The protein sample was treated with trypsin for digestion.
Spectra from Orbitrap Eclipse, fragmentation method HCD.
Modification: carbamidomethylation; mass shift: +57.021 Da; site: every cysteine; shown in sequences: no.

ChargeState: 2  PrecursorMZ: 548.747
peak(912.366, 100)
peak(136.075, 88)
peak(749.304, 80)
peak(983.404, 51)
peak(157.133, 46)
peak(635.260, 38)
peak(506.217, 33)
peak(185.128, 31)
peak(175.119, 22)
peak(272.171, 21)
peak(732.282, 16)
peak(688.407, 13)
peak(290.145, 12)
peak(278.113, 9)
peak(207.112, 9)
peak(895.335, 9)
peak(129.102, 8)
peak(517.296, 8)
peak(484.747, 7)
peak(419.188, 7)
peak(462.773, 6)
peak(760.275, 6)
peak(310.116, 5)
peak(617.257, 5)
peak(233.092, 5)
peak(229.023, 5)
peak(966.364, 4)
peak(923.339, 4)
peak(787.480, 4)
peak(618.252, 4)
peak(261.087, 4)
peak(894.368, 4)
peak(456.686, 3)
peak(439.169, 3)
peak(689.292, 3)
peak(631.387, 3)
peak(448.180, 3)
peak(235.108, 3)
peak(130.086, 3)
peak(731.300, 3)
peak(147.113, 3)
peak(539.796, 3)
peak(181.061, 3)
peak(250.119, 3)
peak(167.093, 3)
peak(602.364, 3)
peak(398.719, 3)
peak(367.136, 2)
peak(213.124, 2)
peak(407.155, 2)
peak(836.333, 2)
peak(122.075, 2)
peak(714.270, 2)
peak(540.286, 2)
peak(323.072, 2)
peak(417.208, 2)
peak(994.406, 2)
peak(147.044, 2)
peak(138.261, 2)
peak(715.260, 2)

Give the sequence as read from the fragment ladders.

Precursor neutral mass is 1095.479 Da (m/z 548.747, charge state 2+).

y series, C-terminal residue first, counted from water plus a proton (19.018):
y1 175.119: +156.101 = R
y2 290.145: +115.026 = D
y3 419.188: +129.043 = E
y4 506.217: +87.029 = S
y5 635.260: +129.043 = E
y6 749.304: +114.044 = N
y7 912.366: +163.062 = Y
y8 983.404: +71.038 = A
From the final y ion to the whole peptide (MH+): 113.08 = L/I

The sequence assigned to this spectrum is LAYNESEDR, and its computed mass is 1095.483 Da. The masses do not tell L from I, so that choice is not read from the ladders.

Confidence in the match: almost certain
Peak assignments:
  912.366 y7
  136.075 imm(Y)
  749.304 y6
  983.404 y8
  157.133 a2
  635.260 y5
  506.217 y4
  185.128 b2
  175.119 y1
  732.282 y6-NH3
  290.145 y2
  278.113 int(YN)
  207.112 int(AY-CO)
  895.335 y7-NH3
  419.188 y3
  617.257 y5-H2O
  456.686 y7++
  235.108 int(AY)
  731.300 y6-H2O
  250.119 int(YN-CO)
  407.155 int(YNE)